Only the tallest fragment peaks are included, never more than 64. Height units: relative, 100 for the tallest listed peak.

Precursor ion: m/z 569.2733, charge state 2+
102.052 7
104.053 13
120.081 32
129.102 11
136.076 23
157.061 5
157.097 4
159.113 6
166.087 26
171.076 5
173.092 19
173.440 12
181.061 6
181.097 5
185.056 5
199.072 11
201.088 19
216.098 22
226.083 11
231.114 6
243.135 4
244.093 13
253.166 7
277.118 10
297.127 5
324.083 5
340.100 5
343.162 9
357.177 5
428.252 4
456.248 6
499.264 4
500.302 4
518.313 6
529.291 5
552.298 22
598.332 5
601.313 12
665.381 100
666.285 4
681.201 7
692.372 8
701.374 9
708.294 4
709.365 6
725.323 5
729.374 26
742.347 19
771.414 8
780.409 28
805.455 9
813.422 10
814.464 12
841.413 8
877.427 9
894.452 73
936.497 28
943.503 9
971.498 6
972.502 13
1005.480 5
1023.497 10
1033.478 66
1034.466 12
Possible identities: {"NENDIRVMF": 0.99}
Precursor error: +3.2 ppm
Bonds covered: 8 of 8
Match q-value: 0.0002
Source protein: CUGBP Elav-like family member 2 (CELF2, O95319)
Species: Homo sapiens
Observed mass: 1136.532 Da
Order taken from the database: none
Explained peaks: imm(M) at 104.053 | imm(F) at 120.081 | y1 at 166.087 | a2 at 216.098 | b2-H2O at 226.083 | int. VM at 231.114 | b2 at 244.093 | y2 at 297.127 | int. NDI at 343.162 | int. NDIR at 499.264 | int. IRVM at 500.302 | y4 at 552.298 | y5 at 665.381 | b6-NH3 at 725.323 | b6 at 742.347 | y6 at 780.409 | a7 at 813.422 | b7 at 841.413 | y7-NH3 at 877.427 | y7 at 894.452 | y8-H2O at 1005.480 | y8 at 1023.497

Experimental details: The sample comes from Homo sapiens. There was no protease digestion in this experiment. Acquisition was done on Orbitrap Fusion.